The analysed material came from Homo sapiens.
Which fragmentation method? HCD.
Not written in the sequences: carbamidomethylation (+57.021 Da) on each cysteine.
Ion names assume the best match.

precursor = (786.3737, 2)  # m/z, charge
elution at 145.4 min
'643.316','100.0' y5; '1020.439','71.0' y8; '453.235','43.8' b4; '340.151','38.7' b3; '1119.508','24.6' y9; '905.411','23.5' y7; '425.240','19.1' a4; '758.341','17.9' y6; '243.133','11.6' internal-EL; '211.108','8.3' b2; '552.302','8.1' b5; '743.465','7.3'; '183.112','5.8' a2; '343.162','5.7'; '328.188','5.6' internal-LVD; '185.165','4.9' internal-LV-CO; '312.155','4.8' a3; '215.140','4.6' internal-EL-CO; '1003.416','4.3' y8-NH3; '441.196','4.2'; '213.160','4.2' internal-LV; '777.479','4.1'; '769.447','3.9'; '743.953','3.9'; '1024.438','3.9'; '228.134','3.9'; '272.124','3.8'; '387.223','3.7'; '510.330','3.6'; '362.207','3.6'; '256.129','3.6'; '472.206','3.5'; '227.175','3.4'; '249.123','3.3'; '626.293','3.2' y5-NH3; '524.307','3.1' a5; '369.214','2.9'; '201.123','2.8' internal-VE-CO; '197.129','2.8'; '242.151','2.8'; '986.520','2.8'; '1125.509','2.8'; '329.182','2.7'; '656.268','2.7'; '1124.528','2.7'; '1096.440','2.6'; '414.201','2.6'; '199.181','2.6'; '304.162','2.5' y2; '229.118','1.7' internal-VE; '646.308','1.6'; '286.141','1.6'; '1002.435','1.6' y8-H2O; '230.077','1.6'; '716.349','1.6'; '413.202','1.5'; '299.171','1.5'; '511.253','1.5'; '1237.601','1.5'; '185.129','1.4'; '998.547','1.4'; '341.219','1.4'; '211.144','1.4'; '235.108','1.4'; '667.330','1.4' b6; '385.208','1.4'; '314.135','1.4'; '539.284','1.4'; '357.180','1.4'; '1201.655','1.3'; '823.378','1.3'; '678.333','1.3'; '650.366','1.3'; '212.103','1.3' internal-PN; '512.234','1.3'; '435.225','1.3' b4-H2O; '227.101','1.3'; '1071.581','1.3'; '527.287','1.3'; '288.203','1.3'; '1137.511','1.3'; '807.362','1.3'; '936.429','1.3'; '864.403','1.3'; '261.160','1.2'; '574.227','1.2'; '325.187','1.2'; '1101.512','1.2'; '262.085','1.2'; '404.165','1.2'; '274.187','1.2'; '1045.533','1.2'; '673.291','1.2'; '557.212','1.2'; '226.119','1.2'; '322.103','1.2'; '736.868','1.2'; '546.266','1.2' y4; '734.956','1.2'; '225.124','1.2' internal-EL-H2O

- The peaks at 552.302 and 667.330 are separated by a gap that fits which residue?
  The difference is 115.028, which corresponds to aspartate (D), residue mass 115.027.

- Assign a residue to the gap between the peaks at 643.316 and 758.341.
  The residue matching the gap of 115.025 is aspartate (D), residue mass 115.027.

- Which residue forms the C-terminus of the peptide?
  That is arginine (R).

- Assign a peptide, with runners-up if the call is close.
  (pyro)-QVELVDFDPNQER - high, 99%

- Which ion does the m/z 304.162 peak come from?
  Assignment for m/z 304.162: y2, i.e. the last 2 residues (ER), charge 1+.

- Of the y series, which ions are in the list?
  y2, y4, y5, y6, y7, y8 and y9.

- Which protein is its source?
  DnaJ homolog subfamily A member 1 (DNAJA1, P31689), residues 360 to 372.

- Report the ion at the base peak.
  m/z: 643.316 | Ion: y5 | Description: the last 5 residues (PNQER), charge 1+